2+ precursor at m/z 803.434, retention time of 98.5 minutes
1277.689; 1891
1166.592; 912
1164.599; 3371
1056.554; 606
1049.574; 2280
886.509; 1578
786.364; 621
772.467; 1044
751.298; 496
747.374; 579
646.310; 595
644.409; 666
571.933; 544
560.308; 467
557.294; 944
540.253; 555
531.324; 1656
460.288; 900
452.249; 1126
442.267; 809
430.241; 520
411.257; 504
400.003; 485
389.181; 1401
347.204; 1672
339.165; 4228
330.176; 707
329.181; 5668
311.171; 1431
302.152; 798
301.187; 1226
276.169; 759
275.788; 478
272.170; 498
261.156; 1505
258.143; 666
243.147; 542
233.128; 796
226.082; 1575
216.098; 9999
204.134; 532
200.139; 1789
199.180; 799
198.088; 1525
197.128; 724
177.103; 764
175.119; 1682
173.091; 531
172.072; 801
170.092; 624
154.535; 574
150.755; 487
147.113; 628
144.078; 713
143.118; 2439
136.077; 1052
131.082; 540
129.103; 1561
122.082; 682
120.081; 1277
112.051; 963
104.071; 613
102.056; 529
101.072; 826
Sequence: [Carbamidomethyl]-TGLIDYNQLALTAR [70%]; none of these [30%]
Observed mass: 1604.853 Da
Matched peaks:
ion	m/z
immonium Q	101.072
a1	131.082
immonium Y	136.077
internal-TA	173.091
y1	175.119
b2-H2O	198.088
b2	216.098
a3	301.187
b3-H2O	311.171
b3	329.181
y3-NH3	330.176
y3	347.204
b4	442.267
y4	460.288
y5	531.324
b5	557.294
y6	644.409
y7	772.467
y8	886.509
y9	1049.574
y10	1164.599
y11	1277.689

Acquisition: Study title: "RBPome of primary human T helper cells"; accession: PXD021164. Origin (species): Homo sapiens. The study maps RNA-binding proteins (the RBPome) of primary T helper cells by UV crosslinking followed by oligo-dT RNA interactome capture and orthogonal organic phase separation. This human RNA interactome capture subset compares UV-crosslinked with non-crosslinked CD4+ T cell blasts cultured under TH0 conditions from separate donors, plus one induced regulatory T cell sample. Recorded for this sample: material: CD4+ T helper cells (TH0 culture); treatment: UV crosslinking; extract: oligo-dT RNA interactome capture eluate, RNase treated. Cleaved with trypsin. Fragment spectra were generated by HCD and measured on Q Exactive HF.